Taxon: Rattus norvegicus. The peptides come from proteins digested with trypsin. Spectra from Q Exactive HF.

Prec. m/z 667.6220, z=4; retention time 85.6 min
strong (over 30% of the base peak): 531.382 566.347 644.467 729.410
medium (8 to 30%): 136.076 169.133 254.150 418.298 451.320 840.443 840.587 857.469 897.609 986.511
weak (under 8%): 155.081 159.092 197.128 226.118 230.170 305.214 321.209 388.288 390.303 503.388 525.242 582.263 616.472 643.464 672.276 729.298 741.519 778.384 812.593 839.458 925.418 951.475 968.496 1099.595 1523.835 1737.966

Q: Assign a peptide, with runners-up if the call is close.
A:
  [TMTpro]-LILPVGPAGGNQM[Oxidation]LEQYDK[TMTpro] (0.99)

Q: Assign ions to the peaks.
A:
136.08 Imm-Y
155.08 int(GP)
169.13 int(PV-28)
197.13 int(PV)
226.12 int(GPA)
254.15 int(PVG)
305.21 tag ion
390.30 a1
418.30 b1
451.32 y1
503.39 a2
525.24 int(PAGGNQ)
531.38 b2
566.35 y2
616.47 a3
644.47 b3
729.41 y3
741.52 b4
812.59 a5
839.46 y4-18
840.44 y4-17
840.59 b5
857.47 y4
897.61 b6
968.50 y5-18
986.51 y5
1099.60 y6

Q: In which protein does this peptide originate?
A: Protein-L-isoaspartate(D-aspartate) O-methyltransferase (Pcmt1, P22062), residues 179 to 197.

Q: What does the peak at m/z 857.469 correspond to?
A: The m/z 857.469 peak is y4, meaning the last 4 residues (QYDK), charge 1+.